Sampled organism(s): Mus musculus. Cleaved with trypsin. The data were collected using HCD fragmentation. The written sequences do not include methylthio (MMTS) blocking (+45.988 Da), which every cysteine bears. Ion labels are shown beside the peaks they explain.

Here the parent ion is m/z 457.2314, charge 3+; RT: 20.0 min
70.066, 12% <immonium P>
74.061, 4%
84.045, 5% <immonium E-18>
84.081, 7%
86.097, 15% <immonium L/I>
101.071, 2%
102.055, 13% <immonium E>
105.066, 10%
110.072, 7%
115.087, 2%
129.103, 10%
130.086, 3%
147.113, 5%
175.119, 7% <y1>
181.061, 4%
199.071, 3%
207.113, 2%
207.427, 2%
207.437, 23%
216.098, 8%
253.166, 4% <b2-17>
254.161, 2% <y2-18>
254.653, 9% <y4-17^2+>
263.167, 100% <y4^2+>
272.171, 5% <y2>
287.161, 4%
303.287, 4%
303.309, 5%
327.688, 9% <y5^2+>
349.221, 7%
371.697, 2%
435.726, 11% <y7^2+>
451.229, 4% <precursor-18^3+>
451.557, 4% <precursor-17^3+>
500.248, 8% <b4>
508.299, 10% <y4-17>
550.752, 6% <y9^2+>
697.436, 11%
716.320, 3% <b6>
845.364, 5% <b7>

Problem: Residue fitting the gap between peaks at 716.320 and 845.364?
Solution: The interval measures 129.044 and matches glutamate (E), residue mass 129.043.

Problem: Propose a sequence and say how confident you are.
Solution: {"IRDDSEEPRPR": "99%"}

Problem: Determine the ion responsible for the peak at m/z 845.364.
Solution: Peak m/z 845.364 -> b7: the first 7 residues (IRDDSEE), charge 1+.

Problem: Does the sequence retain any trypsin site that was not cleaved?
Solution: The missed-cleavage count is 1, with no cut after R2.

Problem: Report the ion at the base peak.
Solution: m/z: 263.167 | Ion: y4^2+ | Description: the last 4 residues (PRPR), charge 2+